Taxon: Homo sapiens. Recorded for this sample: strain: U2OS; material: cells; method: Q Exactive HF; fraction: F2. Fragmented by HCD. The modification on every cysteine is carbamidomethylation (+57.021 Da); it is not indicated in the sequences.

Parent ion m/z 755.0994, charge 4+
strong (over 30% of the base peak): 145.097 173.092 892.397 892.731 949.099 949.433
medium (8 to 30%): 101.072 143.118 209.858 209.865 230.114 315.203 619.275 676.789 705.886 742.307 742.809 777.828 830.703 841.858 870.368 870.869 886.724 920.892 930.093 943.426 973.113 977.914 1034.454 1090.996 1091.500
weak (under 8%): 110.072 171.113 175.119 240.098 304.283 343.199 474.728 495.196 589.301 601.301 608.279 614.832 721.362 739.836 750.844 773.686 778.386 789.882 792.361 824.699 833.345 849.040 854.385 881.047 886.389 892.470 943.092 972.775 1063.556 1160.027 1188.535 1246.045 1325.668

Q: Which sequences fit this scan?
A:
1) TAGINADGHLINTGQAMDSSDNSERTGER (almost certain)

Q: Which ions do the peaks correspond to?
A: {"y1 +R": 175.119, "y8²⁺": 474.728, "y11²⁺ +SSD": 619.275, "y12²⁺ +D": 676.789, "y13²⁺ +M": 742.307, "y14²⁺ +A": 777.828, "y15²⁺ +Q": 841.858, "y16²⁺ +G": 870.368, "y17²⁺ +T": 920.892, "y18²⁺ +N": 977.914, "y19²⁺ +I": 1034.454, "y20²⁺ +L": 1090.996, "y22³⁺ +GH": 792.361, "y23³⁺ +D": 830.703, "y24³⁺ +A": 854.385, "y25³⁺ +N": 892.397, "y26³⁺ +I": 930.093, "y27³⁺ +G": 949.099, "y28³⁺ +A": 972.775, "b2 +TA": 173.092, "b3 +G": 230.114, "b4 +I": 343.199, "b11": 1063.556, "b12²⁺ +N": 589.301, "y5-NH3": 601.301, "y15-NH3²⁺": 833.345, "a2": 145.097, "a4": 315.203, "parent-NH3⁴⁺": 750.844, "GI-CO internal": 143.118, "GI internal": 171.113, "immonium Q": 101.072, "immonium H": 110.072, "y13²⁺ M+1": 742.809, "y16²⁺ M+1": 870.869, "y25³⁺ M+1": 892.731, "y27³⁺ M+1": 949.433, "y28³⁺ M+1": 973.113, "y20²⁺ M+1": 1091.500}